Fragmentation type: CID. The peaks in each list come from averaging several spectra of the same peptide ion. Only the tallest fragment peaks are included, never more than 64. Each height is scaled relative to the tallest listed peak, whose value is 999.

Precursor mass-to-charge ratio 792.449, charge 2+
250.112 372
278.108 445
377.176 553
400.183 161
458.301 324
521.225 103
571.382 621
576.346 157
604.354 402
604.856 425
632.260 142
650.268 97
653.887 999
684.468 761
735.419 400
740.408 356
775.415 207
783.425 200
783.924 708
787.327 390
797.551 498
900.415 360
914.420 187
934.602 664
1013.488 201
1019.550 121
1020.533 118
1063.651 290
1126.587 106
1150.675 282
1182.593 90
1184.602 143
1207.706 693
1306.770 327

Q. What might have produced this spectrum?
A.
#1 NYVGSEHLLLGLLR (99%)

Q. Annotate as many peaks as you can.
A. 250.11 (a2+); 278.11 (b2+); 377.18 (b3+); 458.30 (y4+); 521.23 (b5+); 571.38 (y5+); 604.35 (y11++); 604.86 (y11++ iso1); 632.26 (b6-H2O+); 650.27 (b6+); 653.89 (y12++); 684.47 (y6+); 735.42 (y13++); 783.43 (parent-H2O++); 783.92 (parent-NH3++); 787.33 (b7+); 797.55 (y7+); 900.42 (b8+); 934.60 (y8+); 1013.49 (b9+); 1063.65 (y9+); 1126.59 (b10+); 1150.68 (y10+); 1207.71 (y11+); 1306.77 (y12+)